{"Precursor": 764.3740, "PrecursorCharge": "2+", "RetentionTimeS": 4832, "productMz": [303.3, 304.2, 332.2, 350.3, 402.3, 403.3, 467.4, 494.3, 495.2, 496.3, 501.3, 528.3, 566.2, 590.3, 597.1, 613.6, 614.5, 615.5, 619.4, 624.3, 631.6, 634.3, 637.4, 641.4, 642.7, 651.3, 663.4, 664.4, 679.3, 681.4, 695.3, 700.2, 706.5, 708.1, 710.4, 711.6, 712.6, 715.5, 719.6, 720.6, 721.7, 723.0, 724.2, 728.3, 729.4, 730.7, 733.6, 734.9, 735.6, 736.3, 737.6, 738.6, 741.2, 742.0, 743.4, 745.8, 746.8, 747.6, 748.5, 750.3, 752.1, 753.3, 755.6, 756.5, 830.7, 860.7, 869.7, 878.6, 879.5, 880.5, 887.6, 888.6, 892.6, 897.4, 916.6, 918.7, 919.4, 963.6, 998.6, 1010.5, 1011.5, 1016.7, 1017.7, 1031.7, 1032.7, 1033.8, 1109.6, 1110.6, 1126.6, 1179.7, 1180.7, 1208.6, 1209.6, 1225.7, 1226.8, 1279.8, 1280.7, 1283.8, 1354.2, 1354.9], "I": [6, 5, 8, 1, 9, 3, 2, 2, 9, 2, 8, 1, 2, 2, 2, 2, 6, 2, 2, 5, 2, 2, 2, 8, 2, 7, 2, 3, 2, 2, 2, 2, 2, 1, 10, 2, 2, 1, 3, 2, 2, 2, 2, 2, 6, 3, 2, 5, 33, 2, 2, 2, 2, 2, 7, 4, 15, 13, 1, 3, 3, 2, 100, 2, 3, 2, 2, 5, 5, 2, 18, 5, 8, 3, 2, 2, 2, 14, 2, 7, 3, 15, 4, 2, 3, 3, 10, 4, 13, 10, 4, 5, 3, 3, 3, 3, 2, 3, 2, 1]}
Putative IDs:
1. (+57.02)-QYYEGSEIVVAGR, 30%
Neutral mass: 1526.733 Da
Annotated peaks:
m/z 303.3: y3
m/z 332.2: b2-NH3
m/z 402.3: y4
m/z 403.3: y4 iso1
m/z 495.2: b3-NH3
m/z 496.3: b3-NH3 iso1
m/z 501.3: y5
m/z 614.5: y6
m/z 615.5: y6 iso1
m/z 624.3: b4-NH3
m/z 641.4: b4
m/z 681.4: b5-NH3
m/z 743.4: y7
m/z 755.6: p-H2O(2+)
m/z 830.7: y8
m/z 887.6: y9
m/z 888.6: y9 iso1
m/z 897.4: b7-NH3
m/z 1010.5: b8-NH3
m/z 1011.5: b8-NH3 iso1
m/z 1016.7: y10
m/z 1017.7: y10 iso1
m/z 1109.6: b9-NH3
m/z 1110.6: b9-NH3 iso1
m/z 1126.6: b9
m/z 1179.7: y11
m/z 1180.7: y11 iso1
m/z 1208.6: b10-NH3
m/z 1209.6: b10-NH3 iso1
m/z 1225.7: b10
m/z 1226.8: b10 iso1
m/z 1279.8: b11-NH3
m/z 1280.7: b11-NH3 iso1

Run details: Sample species: Homo sapiens. The study compares the proteome of ruptured (ulcerated) regions of human carotid atherosclerotic plaques with stable plaque tissue from the same specimens, using the PROTOMAP approach. Experimental condition: material: carotid atherosclerotic plaque tissue; clinical group: carotid atherosclerosis; method: SDS-PAGE in-gel tryptic digest, label-free LC-MS/MS; fraction: gel band 1. The peptides come from proteins digested with trypsin. The peptide ions were fragmented by CID. MS2 resolution: low (0.5 m/z tolerance).